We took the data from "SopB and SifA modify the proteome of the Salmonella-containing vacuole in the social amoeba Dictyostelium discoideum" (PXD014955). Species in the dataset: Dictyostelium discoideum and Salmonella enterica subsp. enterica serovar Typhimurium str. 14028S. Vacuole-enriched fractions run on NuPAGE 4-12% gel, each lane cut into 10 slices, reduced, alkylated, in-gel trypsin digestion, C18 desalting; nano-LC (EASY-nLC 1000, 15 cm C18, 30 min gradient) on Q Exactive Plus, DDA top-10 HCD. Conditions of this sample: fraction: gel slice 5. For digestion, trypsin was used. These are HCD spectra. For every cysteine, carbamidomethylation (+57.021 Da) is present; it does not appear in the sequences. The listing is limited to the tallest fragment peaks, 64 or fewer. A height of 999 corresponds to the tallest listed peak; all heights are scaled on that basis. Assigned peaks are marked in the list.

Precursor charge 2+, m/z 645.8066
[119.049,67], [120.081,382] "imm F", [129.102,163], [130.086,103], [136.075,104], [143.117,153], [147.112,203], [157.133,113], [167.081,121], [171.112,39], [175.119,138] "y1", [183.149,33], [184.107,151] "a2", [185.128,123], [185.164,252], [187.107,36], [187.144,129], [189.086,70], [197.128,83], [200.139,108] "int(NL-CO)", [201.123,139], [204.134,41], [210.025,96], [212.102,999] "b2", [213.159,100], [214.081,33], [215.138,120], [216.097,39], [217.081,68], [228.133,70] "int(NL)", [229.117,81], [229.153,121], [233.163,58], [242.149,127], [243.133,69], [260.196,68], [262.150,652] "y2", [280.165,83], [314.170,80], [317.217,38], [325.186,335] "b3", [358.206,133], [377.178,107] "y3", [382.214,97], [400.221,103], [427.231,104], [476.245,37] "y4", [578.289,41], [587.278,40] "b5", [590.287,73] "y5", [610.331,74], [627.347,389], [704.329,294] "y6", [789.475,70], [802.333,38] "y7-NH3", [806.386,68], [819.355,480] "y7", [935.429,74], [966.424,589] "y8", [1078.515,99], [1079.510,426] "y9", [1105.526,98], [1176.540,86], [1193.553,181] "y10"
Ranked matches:
  PNLFDNNVDSR, 99%
Modified residues: none
Formula: C54H83N17O20
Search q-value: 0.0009
Taxon: Dictyostelium discoideum
Precursor neutral mass: 1289.599 Da